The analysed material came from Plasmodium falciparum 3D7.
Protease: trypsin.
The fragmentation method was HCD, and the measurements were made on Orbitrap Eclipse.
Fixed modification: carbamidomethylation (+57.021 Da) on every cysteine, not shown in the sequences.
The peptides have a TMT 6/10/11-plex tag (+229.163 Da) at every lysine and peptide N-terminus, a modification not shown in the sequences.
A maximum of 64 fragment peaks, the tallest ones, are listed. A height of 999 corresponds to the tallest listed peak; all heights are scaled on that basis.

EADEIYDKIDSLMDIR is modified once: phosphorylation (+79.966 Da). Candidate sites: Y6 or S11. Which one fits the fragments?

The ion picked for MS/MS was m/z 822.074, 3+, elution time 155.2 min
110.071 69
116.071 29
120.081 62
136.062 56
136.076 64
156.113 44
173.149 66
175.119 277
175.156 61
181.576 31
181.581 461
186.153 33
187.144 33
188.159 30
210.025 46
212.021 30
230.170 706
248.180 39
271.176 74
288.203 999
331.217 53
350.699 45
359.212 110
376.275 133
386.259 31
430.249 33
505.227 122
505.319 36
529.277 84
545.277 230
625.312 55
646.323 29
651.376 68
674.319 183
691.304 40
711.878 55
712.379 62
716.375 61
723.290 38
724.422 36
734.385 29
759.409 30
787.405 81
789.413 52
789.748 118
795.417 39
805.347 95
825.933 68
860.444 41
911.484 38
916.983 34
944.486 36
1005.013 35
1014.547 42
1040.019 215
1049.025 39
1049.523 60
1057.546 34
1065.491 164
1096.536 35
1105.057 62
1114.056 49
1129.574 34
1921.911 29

The assignment to S11 agrees with b8 2+ at 711.878, b10 2+ at 825.933 and b7 at 1065.491, while the assignment to Y6 does not. The location is S11: EADEIYDKIDS(ph)LMDIR.

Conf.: 0.99
Interpreted peaks: 136.076: Imm-Y, 175.119: y1, 230.170: whole tag, 271.176: y2-NH3, 288.203: y2, 331.217: a1, 359.212: b1, 430.249: b2, 545.277: b3, 646.323: a4, 651.376: y9-H3PO4 2+, 674.319: b4, 711.878: b8 2+, 712.379: b8 2+ isotope, 716.375: y6-H3PO4, 759.409: b9-H2O 2+, 787.405: b5, 789.413: parent-H3PO4 3+, 789.748: parent-H3PO4 3+ isotope, 825.933: b10 2+, 860.444: b11-H3PO4 2+, 911.484: y13-H3PO4 2+, 916.983: b12-H3PO4 2+, 944.486: y8-H3PO4, 1040.019: b14-H3PO4 2+, 1065.491: b7